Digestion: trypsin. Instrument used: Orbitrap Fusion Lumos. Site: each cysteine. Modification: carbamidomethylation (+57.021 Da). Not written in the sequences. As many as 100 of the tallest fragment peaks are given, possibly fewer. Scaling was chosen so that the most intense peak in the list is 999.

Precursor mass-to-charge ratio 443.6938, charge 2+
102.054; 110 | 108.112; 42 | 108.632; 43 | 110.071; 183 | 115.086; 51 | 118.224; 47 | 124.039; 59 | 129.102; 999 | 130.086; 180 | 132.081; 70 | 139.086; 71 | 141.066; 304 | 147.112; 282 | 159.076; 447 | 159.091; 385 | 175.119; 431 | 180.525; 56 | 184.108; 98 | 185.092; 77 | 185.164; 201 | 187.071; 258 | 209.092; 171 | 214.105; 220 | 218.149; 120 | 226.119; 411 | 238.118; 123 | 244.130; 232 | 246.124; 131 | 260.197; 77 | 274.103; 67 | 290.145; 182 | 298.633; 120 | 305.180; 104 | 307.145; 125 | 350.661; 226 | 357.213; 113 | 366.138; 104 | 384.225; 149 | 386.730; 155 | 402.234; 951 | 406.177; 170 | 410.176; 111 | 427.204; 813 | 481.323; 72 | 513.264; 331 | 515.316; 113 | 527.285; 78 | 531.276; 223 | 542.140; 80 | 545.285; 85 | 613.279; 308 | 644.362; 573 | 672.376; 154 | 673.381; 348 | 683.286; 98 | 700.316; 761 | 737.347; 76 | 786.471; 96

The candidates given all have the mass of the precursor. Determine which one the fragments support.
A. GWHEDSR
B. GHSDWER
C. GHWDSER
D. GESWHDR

Option D: GESWHDR.

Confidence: 0.98
Labelled peaks: 102.05 [imm(E)], 110.07 [imm(H)], 159.08 [a2], 159.09 [imm(W)], 175.12 [y1], 187.07 [b2], 274.10 [b3], 290.15 [y2], 298.63 [y4-NH3^2], 307.15 [y4^2], 350.66 [y5^2], 406.18 [y6-H2O^2], 410.18 [y3-NH3], 427.20 [y3], 613.28 [y4], 683.29 [y5-NH3], 700.32 [y5]
Another precursor seems to contribute: DKIEPSAK (2+, m/z 444.25): 147.11 [y1], 218.15 [y2], 244.13 [b2], 305.18 [y3], 357.21 [b3], 402.23 [y4], 531.28 [y5], 644.36 [y6]